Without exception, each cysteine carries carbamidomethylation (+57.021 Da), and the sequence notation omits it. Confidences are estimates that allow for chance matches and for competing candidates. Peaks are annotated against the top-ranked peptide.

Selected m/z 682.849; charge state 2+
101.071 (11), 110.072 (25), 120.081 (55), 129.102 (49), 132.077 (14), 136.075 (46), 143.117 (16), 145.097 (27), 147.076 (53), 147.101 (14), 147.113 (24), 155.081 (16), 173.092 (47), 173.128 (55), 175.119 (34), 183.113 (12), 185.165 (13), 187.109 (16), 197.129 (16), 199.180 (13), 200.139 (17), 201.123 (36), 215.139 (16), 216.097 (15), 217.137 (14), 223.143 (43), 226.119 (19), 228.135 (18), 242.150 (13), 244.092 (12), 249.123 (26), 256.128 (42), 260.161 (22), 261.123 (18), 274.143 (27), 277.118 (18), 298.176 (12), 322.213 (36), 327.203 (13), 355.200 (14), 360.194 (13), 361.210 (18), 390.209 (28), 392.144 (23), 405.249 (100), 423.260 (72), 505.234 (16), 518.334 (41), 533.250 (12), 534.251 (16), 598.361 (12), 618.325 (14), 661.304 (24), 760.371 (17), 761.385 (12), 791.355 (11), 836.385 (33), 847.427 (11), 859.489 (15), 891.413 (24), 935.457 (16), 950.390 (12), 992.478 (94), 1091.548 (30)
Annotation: y1 175.119, y4 390.209, y5 505.234, y6 618.325, y7 836.385, y8 935.457, y9 992.478, y10 1091.548, b2 173.092, b3 274.143, b2-H2O 155.081, b3-H2O 256.128, b4-H2O 355.200, a2 145.097, internal AGS 216.097, internal DAG 244.092
Proposed sequence: TATVGVW(+31.99)IDAGSR (strong, 90%)
PTMs: dioxidation on W7
Theoretical neutral mass: 1363.6732 Da
Matched intensity: 28%
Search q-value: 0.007

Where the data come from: Sample species: Arabidopsis thaliana. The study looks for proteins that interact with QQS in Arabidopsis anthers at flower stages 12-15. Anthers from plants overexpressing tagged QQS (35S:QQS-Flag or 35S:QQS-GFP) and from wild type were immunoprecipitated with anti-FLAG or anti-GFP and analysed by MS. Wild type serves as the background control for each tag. Recorded for this sample: material: anthers; time: flower stage 12-15; genotype: QQS overexpression (35S:QQS-GFP); extract: anti-GFP immunoprecipitation. The protein sample was treated with trypsin for digestion. Precursors were fragmented using HCD; instrument: LTQ.